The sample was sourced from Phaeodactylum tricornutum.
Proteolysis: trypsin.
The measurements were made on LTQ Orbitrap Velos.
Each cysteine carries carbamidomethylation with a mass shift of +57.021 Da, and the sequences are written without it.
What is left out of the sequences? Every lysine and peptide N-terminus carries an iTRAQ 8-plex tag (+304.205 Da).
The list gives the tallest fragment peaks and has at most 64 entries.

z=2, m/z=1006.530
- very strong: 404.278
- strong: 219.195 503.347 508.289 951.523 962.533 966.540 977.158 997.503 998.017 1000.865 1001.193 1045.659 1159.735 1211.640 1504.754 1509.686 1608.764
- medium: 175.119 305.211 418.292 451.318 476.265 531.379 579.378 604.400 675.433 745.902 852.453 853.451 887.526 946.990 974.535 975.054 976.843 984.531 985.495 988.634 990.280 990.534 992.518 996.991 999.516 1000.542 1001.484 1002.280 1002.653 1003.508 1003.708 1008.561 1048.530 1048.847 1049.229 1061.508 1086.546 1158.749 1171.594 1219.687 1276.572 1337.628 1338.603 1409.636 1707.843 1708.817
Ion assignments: [(404.278, "b1"), (508.289, "y4"), (1608.764, "y14"), (998.017, "precursor-NH3++"), (503.347, "b2"), (1504.754, "b11"), (1509.686, "y13"), (997.503, "precursor-H2O++"), (675.433, "b4"), (305.211, "cleaved tag"), (1061.508, "y9"), (1337.628, "y11"), (604.400, "b3"), (1008.561, "b7"), (175.119, "y1")]
Best hit: VVTAFEGYAFDYGLR
Confidence: 99%
Other candidates: none found
Modifications: only the fixed ones
Elemental formula: C88[13C]7H138N21[15N]O26
Source protein: C-terminal processing peptidase (PHATRDRAFT_49652, B7GBC3)
Measured neutral mass: 2011.045 Da
Order not shown by the fragments: F5-E6, Y8-D11, Y12-L14